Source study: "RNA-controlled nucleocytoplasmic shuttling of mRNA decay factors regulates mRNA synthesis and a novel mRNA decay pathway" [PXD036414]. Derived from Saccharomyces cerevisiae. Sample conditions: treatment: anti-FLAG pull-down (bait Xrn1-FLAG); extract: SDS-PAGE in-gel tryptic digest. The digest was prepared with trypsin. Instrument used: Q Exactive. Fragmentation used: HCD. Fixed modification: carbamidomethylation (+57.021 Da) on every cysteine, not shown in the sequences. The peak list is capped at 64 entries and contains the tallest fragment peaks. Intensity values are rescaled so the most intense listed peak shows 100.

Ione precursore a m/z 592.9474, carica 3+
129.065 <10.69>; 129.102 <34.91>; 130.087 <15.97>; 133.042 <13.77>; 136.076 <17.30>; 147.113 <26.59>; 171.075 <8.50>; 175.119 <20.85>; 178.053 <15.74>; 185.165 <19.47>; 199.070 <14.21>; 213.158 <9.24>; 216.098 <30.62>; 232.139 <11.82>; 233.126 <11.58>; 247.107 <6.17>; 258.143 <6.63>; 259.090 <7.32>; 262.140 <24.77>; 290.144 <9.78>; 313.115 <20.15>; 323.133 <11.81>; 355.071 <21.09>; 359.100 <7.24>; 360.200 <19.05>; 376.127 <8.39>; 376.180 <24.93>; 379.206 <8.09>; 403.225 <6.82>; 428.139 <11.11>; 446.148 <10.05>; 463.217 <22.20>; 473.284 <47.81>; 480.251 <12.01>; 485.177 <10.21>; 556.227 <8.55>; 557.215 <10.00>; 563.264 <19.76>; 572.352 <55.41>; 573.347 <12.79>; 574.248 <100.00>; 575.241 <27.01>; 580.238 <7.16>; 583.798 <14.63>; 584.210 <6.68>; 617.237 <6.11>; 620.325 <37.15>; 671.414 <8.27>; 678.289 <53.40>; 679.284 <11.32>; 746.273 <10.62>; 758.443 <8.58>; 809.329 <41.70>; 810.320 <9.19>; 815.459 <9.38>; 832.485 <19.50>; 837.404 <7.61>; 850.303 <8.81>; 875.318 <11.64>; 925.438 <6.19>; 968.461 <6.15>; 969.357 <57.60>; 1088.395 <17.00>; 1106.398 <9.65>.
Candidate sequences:
1. KEDDEEESGSVVLQGR [firm, 99%]
Elemental formula: C71H117N21O32
Calculated monoisotopic mass: 1775.8174 Da
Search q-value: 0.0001
Protein: Pre-mRNA-splicing factor RSE1 (RSE1, Q04693)
Position in protein: 1269-1284
Protein's organism: Saccharomyces cerevisiae
Neutral mass: 1775.820 Da
Peak identities: 175.119 is y1, 232.139 is y2, 360.200 is y3, 473.284 is y4, 572.352 is y5, 671.414 is y6, 758.443 is y7, 815.459 is y8, 258.143 is b2, 617.237 is b5, 746.273 is b6, 875.318 is b7, 1106.398 is b10, 1088.395 is b10-H2O